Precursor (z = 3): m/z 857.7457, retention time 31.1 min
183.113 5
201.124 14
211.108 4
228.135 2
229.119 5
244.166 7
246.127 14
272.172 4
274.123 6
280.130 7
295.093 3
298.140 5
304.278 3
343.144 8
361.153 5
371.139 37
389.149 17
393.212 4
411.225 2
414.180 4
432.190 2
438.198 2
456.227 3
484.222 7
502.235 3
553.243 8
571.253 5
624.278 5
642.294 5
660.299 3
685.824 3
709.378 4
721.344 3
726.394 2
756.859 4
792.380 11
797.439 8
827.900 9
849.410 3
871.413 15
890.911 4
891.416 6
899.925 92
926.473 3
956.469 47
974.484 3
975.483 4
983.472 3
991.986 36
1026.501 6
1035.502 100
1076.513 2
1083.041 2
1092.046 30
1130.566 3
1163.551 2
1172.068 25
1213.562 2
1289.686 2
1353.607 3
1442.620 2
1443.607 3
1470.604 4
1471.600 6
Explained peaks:
* 1035.502 = y22^2
* 899.925 = y19^2
* 956.469 = y20^2
* 371.139 = b3-H2O
* 991.986 = y21^2
* 1092.046 = y23^2
* 1172.068 = y24^2
* 389.149 = b3
* 871.413 = y18^2
* 246.127 = internal-C[+57.0215]I-CO
* 201.124 = a2
* 792.380 = y16^2
* 827.900 = y17^2
* 797.439 = y7
* 484.222 = b4-H2O
* 280.130 = internal-EAP-H2O
* 1026.501 = y22-H2O^2
* 891.416 = y19-NH3^2
* 274.123 = internal-C[+57.0215]I
* 361.153 = a3
* 571.253 = b5-H2O
* 642.294 = b6-H2O
* 229.119 = b2
* 298.140 = internal-EAP
* 211.108 = b2-H2O
* 756.859 = y15^2
* 272.172 = y2
* 709.378 = y6-NH3
* 685.824 = y13^2
* 926.473 = y8
* 502.235 = b4
* 983.472 = y21-NH3^2
* 660.299 = b6
* 1353.607 = y13-NH3
* 721.344 = y14^2
* 1163.551 = y24-NH3^2
* 432.190 = internal-C[+57.0215]ISA
* 726.394 = y6
* 1083.041 = y23-H2O^2
Call: EVC[+57.0215]ISAIGSAAAASGNGEEAPSNRPR - almost certain, 99%
Modified residues: carbamidomethylation on C3
Precursor mass error: +0.4 ppm
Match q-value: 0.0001
From protein: HEAT repeat-containing protein (TGGT1_231600, A0A125YHR1)
Organism: Toxoplasma gondii
Precursor neutral mass: 2570.215 Da
Residues whose order the peaks leave open: E1-V2, S14-E18, P21-R24, P25-R26

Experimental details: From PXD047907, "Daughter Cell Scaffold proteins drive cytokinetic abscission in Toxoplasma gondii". Species: Toxoplasma gondii GT1. The sample: material: tachyzoites. The peptides come from proteins digested with trypsin. The instrument used was Q Exactive.